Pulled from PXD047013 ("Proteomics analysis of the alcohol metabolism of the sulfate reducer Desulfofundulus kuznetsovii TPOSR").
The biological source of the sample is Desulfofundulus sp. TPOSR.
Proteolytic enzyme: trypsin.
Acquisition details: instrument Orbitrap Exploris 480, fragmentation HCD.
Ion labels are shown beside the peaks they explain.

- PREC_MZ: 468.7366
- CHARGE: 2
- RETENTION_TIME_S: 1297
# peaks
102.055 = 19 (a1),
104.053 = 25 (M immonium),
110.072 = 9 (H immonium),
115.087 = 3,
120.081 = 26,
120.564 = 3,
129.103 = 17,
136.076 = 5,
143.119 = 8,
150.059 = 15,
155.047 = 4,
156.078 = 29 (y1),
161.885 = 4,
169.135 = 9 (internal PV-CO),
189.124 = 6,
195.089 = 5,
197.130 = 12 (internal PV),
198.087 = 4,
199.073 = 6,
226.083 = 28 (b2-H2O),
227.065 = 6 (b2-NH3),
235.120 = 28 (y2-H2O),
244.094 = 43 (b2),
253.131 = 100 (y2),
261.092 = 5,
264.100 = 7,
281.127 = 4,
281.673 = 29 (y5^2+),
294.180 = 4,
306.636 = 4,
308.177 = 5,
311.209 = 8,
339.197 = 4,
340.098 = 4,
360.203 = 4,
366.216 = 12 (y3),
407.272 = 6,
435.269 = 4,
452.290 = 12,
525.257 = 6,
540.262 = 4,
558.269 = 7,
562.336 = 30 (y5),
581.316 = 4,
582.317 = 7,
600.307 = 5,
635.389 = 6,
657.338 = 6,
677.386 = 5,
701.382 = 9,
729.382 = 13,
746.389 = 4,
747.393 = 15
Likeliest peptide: ENMPVIPH
Certainty: confident, 98%
Lower-ranked matches: -
PTMs: none
Formula: C41H65N11O12S
Monoisotopic mass: 935.4535 Da
Bonds covered: 5 of 7
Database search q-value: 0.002
Measured neutral mass: 935.459 Da
Specificity: one end was not made by the enzyme
Residues whose order the peaks leave open: E1-N2, P4-V5